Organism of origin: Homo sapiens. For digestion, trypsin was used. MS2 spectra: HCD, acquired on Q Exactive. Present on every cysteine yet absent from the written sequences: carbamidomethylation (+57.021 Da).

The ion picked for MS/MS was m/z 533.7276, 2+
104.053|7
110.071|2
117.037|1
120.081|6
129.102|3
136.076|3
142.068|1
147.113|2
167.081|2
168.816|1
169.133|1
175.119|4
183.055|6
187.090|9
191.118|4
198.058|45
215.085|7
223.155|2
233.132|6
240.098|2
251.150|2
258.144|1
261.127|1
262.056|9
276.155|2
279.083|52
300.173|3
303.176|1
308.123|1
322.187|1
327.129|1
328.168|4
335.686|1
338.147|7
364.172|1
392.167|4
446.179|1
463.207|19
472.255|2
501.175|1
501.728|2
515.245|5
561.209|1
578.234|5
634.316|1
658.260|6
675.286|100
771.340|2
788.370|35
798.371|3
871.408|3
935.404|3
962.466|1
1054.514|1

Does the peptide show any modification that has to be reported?
Modified: yes (oxidation on M2).

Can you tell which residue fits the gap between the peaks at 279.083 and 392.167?
gap=113.084; residue=leucine or isoleucine (L/I); residue mass=113.084

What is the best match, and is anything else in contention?
  MM[Oxidation]IPDCQR | fairly high, 95%

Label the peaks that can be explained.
[(104.05, "imm M"), (175.12, "y1"), (215.09, "b2-64"), (233.13, "int. M[Oxidation]I-28"), (261.13, "int. M[Oxidation]I"), (279.08, "b2"), (303.18, "y2"), (328.17, "b3-64"), (338.15, "y5^2"), (364.17, "a3"), (392.17, "b3"), (446.18, "y3-17"), (463.21, "y3"), (501.18, "int. PDCQ"), (501.73, "precursor-64^2"), (561.21, "y4-17"), (578.23, "y4"), (658.26, "y5-17"), (675.29, "y5"), (771.34, "y6-17"), (788.37, "y6"), (871.41, "y7-64"), (935.40, "y7")]

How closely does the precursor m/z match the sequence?
The mass error is +0.1 ppm, as the calculated m/z is 533.7276.